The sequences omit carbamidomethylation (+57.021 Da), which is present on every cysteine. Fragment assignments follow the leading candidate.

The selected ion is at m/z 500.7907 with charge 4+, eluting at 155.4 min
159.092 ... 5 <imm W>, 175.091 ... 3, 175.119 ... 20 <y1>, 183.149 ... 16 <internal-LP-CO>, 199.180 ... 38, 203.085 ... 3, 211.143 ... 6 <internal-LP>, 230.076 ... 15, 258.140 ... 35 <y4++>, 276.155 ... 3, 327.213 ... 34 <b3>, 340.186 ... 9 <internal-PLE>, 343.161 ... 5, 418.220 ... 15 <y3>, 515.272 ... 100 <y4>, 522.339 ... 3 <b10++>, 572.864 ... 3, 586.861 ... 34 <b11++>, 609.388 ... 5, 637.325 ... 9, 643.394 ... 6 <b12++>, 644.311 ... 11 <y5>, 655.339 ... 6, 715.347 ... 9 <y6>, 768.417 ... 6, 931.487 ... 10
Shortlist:
* RAVPPAKLPLELAEPGWR: probable
PTMs: none | Calculated mass: 1999.1367 Da | Matched intensity: 74% | Bond coverage: 8 of 17 | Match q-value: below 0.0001 | Protein's organism: Pseudomonas putida | Precursor neutral mass: 1999.134 Da | Stretches of unproven order: R1-V3, P4-L10, G16-W17

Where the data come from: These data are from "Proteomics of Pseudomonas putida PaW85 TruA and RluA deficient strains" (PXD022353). The sample material stems from Pseudomonas putida KT2440. The sample: strain: PaW85 (KT2440 isogenic); material: whole cells; genotype: truA deletion; medium: M9 glucose + casamino acids; time: mid-log phase. Digestion of the proteins employed trypsin. Which instrument? LTQ Orbitrap XL.